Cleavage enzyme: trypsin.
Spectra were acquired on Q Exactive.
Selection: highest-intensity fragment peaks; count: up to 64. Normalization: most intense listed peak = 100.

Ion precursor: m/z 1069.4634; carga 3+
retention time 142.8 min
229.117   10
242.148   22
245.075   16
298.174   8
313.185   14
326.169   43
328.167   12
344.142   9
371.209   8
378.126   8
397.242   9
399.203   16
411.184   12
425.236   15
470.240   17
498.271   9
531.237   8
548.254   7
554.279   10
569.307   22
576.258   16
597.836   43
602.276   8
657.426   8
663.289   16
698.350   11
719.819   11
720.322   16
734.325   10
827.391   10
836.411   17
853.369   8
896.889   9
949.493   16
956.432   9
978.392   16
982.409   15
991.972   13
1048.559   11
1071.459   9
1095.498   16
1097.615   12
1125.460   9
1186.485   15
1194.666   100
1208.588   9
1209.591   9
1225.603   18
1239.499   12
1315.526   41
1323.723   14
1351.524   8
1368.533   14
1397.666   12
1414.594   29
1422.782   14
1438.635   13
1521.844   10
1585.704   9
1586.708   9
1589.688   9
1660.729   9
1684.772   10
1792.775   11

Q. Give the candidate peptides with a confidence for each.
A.
1. APMVAVEEEDDEVPDLVENFDEASKDEAN (0.99)

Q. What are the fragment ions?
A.
  326.169 int EVP
  328.167 int PMV
  344.142 int DEV
  371.209 a4+
  399.203 b4+
  425.236 int VPDL
  470.240 b5+
  498.271 int PMVAV
  554.279 int PDLVE
  569.307 b6+
  576.258 y5+
  663.289 y6+
  698.350 b7+
  734.325 y7+
  827.391 b8+
  896.889 y16++
  956.432 b9+
  978.392 y9+
  1071.459 b10+
  1125.460 y10+
  1186.485 b11+
  1239.499 y11+
  1315.526 b12+
  1351.524 y12-NH3+
  1368.533 y12+
  1414.594 b13+
  1792.775 y16+

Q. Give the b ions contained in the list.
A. b4, b5, b6, b7, b8, b9, b10, b11, b12 and b13.